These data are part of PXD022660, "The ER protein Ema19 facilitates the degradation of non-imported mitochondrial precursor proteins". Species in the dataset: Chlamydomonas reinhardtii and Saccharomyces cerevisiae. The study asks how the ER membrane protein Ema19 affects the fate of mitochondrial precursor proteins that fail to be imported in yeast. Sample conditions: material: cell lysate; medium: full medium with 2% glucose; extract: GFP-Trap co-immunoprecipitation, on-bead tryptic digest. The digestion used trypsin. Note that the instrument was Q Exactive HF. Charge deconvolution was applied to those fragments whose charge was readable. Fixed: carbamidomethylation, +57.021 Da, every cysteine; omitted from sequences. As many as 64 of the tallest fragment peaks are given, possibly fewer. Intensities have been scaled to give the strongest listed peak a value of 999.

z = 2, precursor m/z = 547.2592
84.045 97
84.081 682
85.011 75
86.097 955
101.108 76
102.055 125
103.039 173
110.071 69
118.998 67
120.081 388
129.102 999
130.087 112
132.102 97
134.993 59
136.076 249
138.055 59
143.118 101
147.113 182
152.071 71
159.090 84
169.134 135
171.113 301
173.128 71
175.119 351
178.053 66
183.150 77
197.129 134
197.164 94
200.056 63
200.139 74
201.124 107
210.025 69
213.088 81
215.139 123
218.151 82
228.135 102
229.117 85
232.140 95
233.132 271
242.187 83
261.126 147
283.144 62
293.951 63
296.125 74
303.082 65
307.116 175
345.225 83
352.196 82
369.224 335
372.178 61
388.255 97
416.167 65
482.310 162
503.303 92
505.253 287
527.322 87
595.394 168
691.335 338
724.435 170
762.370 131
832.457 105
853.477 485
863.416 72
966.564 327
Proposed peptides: {"ETTAWCIGR": "99%"}
Mods: only the fixed ones
Share of listed intensity explained: 25%
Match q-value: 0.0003
From protein: Importin subunit beta-1 (KAP95, Q06142)
Organism: Saccharomyces cerevisiae
Observed mass: 1092.504 Da
Interpreted peaks:
175.119,y1
232.140,y2
345.225,y3
505.253,y4
691.335,y5
762.370,y6
863.416,y7
213.088,b2-H2O
102.055,a1
84.045,imm. E-H2O
86.097,imm. L/I
159.090,imm. W